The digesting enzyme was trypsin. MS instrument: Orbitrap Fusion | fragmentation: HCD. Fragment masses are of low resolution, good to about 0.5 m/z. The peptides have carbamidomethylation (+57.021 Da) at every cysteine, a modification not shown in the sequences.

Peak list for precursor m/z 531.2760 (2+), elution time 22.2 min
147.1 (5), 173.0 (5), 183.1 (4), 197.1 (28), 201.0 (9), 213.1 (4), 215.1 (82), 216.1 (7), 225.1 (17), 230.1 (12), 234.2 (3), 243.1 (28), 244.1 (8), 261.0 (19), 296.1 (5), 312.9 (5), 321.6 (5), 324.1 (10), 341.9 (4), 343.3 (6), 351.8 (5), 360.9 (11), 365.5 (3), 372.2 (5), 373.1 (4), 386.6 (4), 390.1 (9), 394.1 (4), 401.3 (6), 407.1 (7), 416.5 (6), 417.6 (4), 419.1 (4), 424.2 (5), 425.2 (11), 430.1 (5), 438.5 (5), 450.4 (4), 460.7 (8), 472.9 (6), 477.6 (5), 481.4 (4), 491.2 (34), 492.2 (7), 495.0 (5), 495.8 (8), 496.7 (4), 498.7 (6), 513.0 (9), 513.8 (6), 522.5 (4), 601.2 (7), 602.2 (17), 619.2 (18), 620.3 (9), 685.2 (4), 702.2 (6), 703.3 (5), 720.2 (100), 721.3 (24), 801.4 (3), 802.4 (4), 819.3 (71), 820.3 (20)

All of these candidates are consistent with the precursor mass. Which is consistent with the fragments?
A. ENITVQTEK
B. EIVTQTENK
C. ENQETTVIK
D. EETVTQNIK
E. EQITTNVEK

B fits best. b and y ions matched to peaks: 3 for A, 11 for B, 7 for C, 4 for D and 2 for E.

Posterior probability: 0.99
Fragment ions: 147.1 y1, 261.0 y2, 390.1 y3, 491.2 y4, 619.2 y5, 720.2 y6, 360.9 y6++, 819.3 y7, 372.2 y3-H2O, 601.2 y5-H2O, 602.2 y5-NH3, 702.2 y6-H2O, 802.4 y7-NH3, 225.1 b2-H2O, 324.1 b3-H2O, 425.2 b4-H2O, 215.1 a2, 243.1 b2 or y2-H2O, 492.2 y4 M+1, 620.3 y5 M+1, 721.3 y6 M+1, 820.3 y7 M+1